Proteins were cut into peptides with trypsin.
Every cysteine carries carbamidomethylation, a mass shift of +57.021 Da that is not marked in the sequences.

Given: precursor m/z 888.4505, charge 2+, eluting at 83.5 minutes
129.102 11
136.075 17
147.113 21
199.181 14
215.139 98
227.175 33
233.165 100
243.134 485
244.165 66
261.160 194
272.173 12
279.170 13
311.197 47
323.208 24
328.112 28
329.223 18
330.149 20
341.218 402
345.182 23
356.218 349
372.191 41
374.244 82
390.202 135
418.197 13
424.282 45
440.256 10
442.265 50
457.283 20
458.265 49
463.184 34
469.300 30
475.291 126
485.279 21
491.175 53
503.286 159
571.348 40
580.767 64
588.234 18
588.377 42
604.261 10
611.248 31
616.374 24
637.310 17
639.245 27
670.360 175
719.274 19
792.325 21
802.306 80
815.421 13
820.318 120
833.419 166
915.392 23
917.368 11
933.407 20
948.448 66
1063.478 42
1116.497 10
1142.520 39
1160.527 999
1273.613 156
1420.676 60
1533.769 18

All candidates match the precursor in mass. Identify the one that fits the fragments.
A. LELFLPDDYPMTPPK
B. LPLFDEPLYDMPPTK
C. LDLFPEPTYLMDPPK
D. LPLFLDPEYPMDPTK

The answer is A, LELFLPDDYPMTPPK. The counts of b and y ions that match are 18 for A, 2 for B, 3 for C and 1 for D.

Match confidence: 0.99
Peak labels:
ion	m/z
y1-H2O	129.102
immonium Y	136.075
y1	147.113
a2	215.139
internal LF-CO	233.165
b2	243.134
y2	244.165
internal LF	261.160
y3-H2O	323.208
internal PDD	328.112
internal PMT	330.149
y3	341.218
b3	356.218
internal ELF-H2O	372.191
internal LFL	374.244
internal ELF	390.202
y4	442.265
a4	475.291
b4-H2O	485.279
internal PDDY	491.175
b4	503.286
y10++	580.767
internal PDDYP	588.234
a5	588.377
b5	616.374
y11++	637.310
y6	670.360
internal PDDYPM	719.274
y7	833.419
y8	948.448
y9	1063.478
y10-H2O	1142.520
y10	1160.527
y11	1273.613
y12	1420.676
y13	1533.769